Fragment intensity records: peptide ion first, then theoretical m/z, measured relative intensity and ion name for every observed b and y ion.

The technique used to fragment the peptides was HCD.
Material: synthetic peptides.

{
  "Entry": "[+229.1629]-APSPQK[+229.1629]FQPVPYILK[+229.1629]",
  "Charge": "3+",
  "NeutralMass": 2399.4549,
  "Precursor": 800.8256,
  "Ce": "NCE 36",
  "mass": [301.2073, 376.2757, 398.2601, 431.7836, 485.2921, 489.3598, 534.3343, 593.8735, 602.4438, 607.8685, 671.8978, 710.4034, 720.4242, 765.5072, 769.9584, 846.0366, 862.5599, 900.0164, 956.5585, 958.5923, 961.6284, 1002.1083, 1013.1005, 1050.6348, 1058.6812, 1067.6614, 1186.7397, 1214.7297, 1333.8081, 1342.7883, 1538.9095],
  "rel": [41.99, 32.01, 1.00, 4.00, 8.00, 27.00, 17.00, 13.00, 17.00, 24.00, 91.99, 3.00, 15.00, 7.00, 49.00, 3.00, 100.00, 5.00, 5.00, 13.00, 6.00, 2.00, 2.00, 26.00, 36.01, 3.00, 13.00, 4.00, 4.00, 7.00, 4.00],
  "annotation": ["b1", "y1", "b2", "y5++", "b3", "y2", "b6++", "y8++", "y3", "b7++", "b8++", "b5", "b9++", "y4", "b10++", "y10++", "y5", "b12++", "b13++", "y12++", "y6", "y13++", "b14++", "y14++", "y7", "b6", "y8", "b7", "y9", "b8", "b10"]
}

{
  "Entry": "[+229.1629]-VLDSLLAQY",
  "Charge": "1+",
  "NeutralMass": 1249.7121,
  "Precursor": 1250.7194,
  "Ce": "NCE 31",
  "mass": [329.2386, 442.3227, 557.3496, 644.3817, 757.4657, 870.5498, 941.5869, 1069.6455],
  "rel": [21.00, 18.99, 72.02, 58.01, 97.02, 100.00, 77.00, 32.01],
  "annotation": ["b1", "b2", "b3", "b4", "b5", "b6", "b7", "b8"]
}

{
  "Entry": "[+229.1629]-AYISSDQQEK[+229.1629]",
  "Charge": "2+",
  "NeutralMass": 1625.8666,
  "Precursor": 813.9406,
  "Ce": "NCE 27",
  "mass": [301.2073, 376.2757, 464.2707, 505.3183, 577.3547, 633.3769, 664.3867, 751.4188, 761.4355, 866.4457, 876.4624, 963.4944, 994.5043, 1050.5265, 1122.5629, 1163.6106, 1251.6055, 1326.6738],
  "rel": [50.00, 56.25, 56.25, 18.75, 68.75, 12.50, 25.00, 12.50, 93.75, 100.00, 12.50, 25.00, 12.50, 81.25, 12.50, 37.50, 31.25, 43.75],
  "annotation": ["b1", "y1", "b2", "y2", "b3", "y3", "b4", "b5", "y4", "b6", "y5", "y6", "b7", "y7", "b8", "y8", "b9", "y9"]
}

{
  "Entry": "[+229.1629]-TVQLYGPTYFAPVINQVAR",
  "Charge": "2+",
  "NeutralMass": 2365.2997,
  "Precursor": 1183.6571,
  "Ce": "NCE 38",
  "mass": [175.1190, 246.1561, 331.2179, 345.2245, 430.2863, 473.2831, 558.3448, 587.3260, 671.4290, 700.4100, 834.4922, 891.5137, 896.5312, 967.5684, 1089.6141, 1114.6367, 1252.6775, 1277.7001, 1378.7478, 1399.7460, 1470.7831, 1475.8005, 1532.8220, 1695.8854, 1808.9694],
  "rel": [12.00, 3.00, 46.00, 3.00, 41.99, 4.00, 100.00, 7.00, 50.98, 5.00, 28.00, 17.00, 16.00, 10.00, 3.00, 8.00, 4.00, 4.00, 1.00, 3.00, 3.00, 10.00, 17.00, 8.00, 3.00],
  "annotation": ["y1", "y2", "b1", "y3", "b2", "y4", "b3", "y5", "b4", "y6", "b5", "b6", "y8", "y9", "b8", "y10", "b9", "y11", "y12", "b10", "b11", "y13", "y14", "y15", "y16"]
}

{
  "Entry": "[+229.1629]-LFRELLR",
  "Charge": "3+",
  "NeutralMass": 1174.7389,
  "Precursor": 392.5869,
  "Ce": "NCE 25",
  "mass": [175.1190, 201.1472, 288.2030, 323.7155, 343.2543, 343.7190, 388.2368, 401.2871, 417.2532, 444.7789, 490.3227, 501.3209, 530.3297, 888.5505],
  "rel": [68.99, 3.00, 32.01, 46.00, 38.99, 6.00, 31.01, 39.99, 13.00, 50.98, 24.00, 100.00, 50.98, 4.00],
  "annotation": ["y1", "y3++", "y2", "b3++", "b1", "y5++", "b4++", "y3", "y6++", "b5++", "b2", "b6++", "y4", "b5"]
}

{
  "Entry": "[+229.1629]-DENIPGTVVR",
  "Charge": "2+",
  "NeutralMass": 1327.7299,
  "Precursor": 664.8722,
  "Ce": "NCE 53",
  "mass": [175.1190, 274.1874, 345.1971, 373.2558, 474.2397, 531.3250, 588.2827, 628.3777, 701.3668, 741.4617, 855.4410, 984.5472],
  "rel": [75.00, 9.00, 66.99, 3.00, 60.01, 3.00, 100.00, 10.00, 16.00, 1.00, 3.00, 2.00],
  "annotation": ["y1", "y2", "b1", "y3", "b2", "y5", "b3", "y6", "b4", "y7", "b6", "y9"]
}

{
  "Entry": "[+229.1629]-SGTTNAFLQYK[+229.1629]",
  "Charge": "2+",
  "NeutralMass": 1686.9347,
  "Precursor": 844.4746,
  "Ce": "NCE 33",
  "mass": [317.2022, 374.2237, 376.2757, 475.2714, 539.3391, 576.3190, 667.3976, 690.3620, 761.3991, 780.4817, 908.4675, 927.5501, 998.5872, 1021.5516, 1112.6301, 1149.6101, 1213.6779, 1312.6735, 1314.7255, 1371.7469],
  "rel": [38.99, 22.00, 100.00, 35.01, 87.99, 25.00, 66.02, 54.00, 71.00, 50.00, 73.00, 32.01, 18.01, 39.99, 13.00, 33.01, 9.00, 11.00, 4.00, 9.00],
  "annotation": ["b1", "b2", "y1", "b3", "y2", "b4", "y3", "b5", "b6", "y4", "b7", "y5", "y6", "b8", "y7", "b9", "y8", "b10", "y9", "y10"]
}

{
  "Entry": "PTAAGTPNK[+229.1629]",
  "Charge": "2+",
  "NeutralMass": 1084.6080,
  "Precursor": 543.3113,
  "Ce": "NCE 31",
  "mass": [199.1077, 270.1448, 341.1819, 376.2757, 499.2511, 587.3714, 688.4191, 745.4406, 816.4777, 887.5148, 988.5625],
  "rel": [10.00, 15.00, 15.00, 7.00, 9.00, 100.00, 14.00, 26.00, 15.00, 12.00, 6.00],
  "annotation": ["b2", "b3", "b4", "y1", "b6", "y3", "y4", "y5", "y6", "y7", "y8"]
}

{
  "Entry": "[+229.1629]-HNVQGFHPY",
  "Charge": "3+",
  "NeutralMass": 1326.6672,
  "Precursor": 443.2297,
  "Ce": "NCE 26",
  "mass": [182.0812, 184.1182, 241.1397, 279.1339, 290.6739, 354.7032, 367.2291, 383.2139, 416.1928, 424.2085, 456.7481, 481.2720, 525.2775, 563.2612, 580.3405, 620.2827, 708.3990, 748.3413, 765.4205, 847.4097, 912.4889],
  "rel": [4.00, 9.00, 79.98, 100.00, 33.01, 13.00, 58.01, 17.00, 10.00, 4.00, 3.00, 77.00, 16.00, 2.00, 38.99, 37.99, 5.00, 29.00, 12.00, 6.00, 38.99],
  "annotation": ["y1", "b1++", "b2++", "y2", "b3++", "b4++", "b1", "b5++", "y3", "y7++", "b6++", "b2", "b7++", "y4", "b3", "y5", "b4", "y6", "b5", "y7", "b6"]
}

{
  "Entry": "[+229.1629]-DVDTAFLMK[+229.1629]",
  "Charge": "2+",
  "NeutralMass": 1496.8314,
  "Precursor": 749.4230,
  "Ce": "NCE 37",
  "mass": [345.1971, 376.2757, 444.2656, 507.3162, 559.2925, 620.4003, 660.3402, 731.3773, 767.4687, 838.5058, 878.4457, 939.5535, 991.5298, 1054.5804, 1122.5703, 1153.6488],
  "rel": [74.02, 62.99, 22.00, 50.98, 100.00, 34.01, 35.01, 60.99, 32.01, 18.99, 68.99, 38.99, 39.99, 18.99, 14.00, 13.00],
  "annotation": ["b1", "y1", "b2", "y2", "b3", "y3", "b4", "b5", "y4", "y5", "b6", "y6", "b7", "y7", "b8", "y8"]
}

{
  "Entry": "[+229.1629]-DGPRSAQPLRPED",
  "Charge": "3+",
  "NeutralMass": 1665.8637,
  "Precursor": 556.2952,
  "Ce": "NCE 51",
  "mass": [134.0448, 263.0874, 328.1899, 345.1971, 360.1401, 363.6927, 371.7059, 402.2186, 407.2245, 463.2405, 471.2538, 519.7802, 576.3221, 629.3253, 661.8442, 726.3781, 813.4417, 854.4366, 925.4738, 941.5002, 1012.5058],
  "rel": [5.00, 8.00, 20.00, 97.02, 47.00, 6.00, 17.00, 100.00, 39.99, 4.00, 87.01, 17.00, 10.00, 13.00, 12.00, 52.00, 6.00, 5.00, 12.00, 7.00, 13.00],
  "annotation": ["y1", "y2", "b4++", "b1", "y3", "y6++", "b5++", "b2", "b6++", "y8++", "b7++", "b8++", "b9++", "y5", "y12++", "y6", "b6", "y7", "y8", "b7", "y9"]
}